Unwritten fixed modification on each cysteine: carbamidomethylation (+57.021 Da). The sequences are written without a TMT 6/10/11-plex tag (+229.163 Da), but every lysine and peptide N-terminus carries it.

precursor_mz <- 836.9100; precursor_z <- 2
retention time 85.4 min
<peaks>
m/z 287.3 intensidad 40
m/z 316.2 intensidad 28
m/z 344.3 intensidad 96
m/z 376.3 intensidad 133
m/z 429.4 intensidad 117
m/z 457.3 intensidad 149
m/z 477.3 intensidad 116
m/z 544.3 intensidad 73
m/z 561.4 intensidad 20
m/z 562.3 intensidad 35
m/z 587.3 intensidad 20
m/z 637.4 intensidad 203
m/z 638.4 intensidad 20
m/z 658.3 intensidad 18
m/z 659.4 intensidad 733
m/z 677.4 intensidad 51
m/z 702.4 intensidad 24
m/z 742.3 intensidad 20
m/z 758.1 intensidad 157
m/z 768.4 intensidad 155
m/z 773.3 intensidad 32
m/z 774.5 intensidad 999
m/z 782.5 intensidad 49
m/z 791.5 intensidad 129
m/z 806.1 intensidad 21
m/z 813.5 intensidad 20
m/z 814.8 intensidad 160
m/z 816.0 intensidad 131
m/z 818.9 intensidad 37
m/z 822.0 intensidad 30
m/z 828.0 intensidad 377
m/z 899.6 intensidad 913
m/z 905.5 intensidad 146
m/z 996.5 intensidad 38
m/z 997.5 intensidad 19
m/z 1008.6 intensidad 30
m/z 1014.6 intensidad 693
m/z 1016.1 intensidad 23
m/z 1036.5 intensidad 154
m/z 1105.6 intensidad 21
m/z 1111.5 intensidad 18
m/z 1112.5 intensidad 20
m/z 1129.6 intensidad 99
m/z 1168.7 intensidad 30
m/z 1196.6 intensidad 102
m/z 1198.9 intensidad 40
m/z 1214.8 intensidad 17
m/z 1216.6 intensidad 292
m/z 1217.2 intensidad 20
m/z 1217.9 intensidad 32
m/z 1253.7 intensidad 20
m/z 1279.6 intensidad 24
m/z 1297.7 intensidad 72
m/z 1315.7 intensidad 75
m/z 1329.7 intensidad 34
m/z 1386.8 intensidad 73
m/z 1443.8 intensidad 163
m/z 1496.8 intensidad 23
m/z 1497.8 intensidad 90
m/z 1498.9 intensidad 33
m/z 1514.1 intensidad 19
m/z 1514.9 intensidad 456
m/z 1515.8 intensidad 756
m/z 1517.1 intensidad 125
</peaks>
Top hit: GGISDDMMCTK - 0.99
Modified residues: only the fixed ones | Calculated monoisotopic mass: 1671.8036 Da | Precursor mass error: +1.1 ppm | Share of listed intensity explained: 67% | Cleavages seen: 10 of 10 | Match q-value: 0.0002
Peak assignments: [(287.3, "b1"), (316.2, "a2"), (344.3, "b2"), (376.3, "y1"), (429.4, "a3"), (457.3, "b3"), (477.3, "y2"), (544.3, "b4"), (637.4, "y3"), (638.4, "y3 iso1"), (659.4, "b5"), (768.4, "y4"), (774.5, "b6"), (828.0, "precursor-H2O++"), (899.6, "y5"), (905.5, "b7"), (996.5, "y6-H2O"), (1008.6, "a8"), (1014.6, "y6"), (1036.5, "b8"), (1111.5, "y7-H2O"), (1112.5, "y7-NH3"), (1129.6, "y7"), (1196.6, "b9"), (1216.6, "y8"), (1279.6, "b10-H2O"), (1297.7, "b10"), (1329.7, "y9"), (1386.8, "y10")]

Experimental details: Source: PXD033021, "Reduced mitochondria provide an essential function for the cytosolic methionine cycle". The sample comes from Paratrimastix pyriformis. The sample: material: cells; tmt channels: differential centrifugation subcellular fractions (LOPIT). Peptides were produced with trypsin as the protease. Data were collected with CID fragmentation on Orbitrap Fusion. Fragment tolerance: 0.5 m/z.